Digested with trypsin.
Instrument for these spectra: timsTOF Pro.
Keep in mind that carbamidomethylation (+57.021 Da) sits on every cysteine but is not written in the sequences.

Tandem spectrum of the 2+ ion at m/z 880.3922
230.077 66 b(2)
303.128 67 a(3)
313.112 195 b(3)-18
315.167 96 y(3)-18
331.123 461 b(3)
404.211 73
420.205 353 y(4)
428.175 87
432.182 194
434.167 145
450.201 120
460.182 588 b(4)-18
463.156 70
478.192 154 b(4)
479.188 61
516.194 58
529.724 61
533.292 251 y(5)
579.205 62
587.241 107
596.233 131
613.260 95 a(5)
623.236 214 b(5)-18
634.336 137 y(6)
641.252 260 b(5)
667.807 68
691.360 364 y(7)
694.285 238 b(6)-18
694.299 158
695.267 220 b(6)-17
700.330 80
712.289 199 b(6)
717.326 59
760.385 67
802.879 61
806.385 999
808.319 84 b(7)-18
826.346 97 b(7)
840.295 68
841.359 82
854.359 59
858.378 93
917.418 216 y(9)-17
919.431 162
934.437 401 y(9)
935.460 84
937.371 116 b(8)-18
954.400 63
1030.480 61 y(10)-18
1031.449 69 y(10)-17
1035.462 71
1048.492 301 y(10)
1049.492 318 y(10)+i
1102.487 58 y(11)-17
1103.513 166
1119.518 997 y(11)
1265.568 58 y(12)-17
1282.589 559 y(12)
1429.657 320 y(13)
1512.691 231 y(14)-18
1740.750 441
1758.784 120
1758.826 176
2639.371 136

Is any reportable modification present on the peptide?
No.

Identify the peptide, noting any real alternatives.
DNTFYANENGTISEGK
How sure: 99%

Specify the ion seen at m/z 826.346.
Peak at m/z 826.346, assigned b(7): the first 7 residues (DNTFYAN), charge 1+.

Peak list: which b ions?
b2, b3, b4, b5, b6 and b7.

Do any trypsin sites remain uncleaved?
There are none.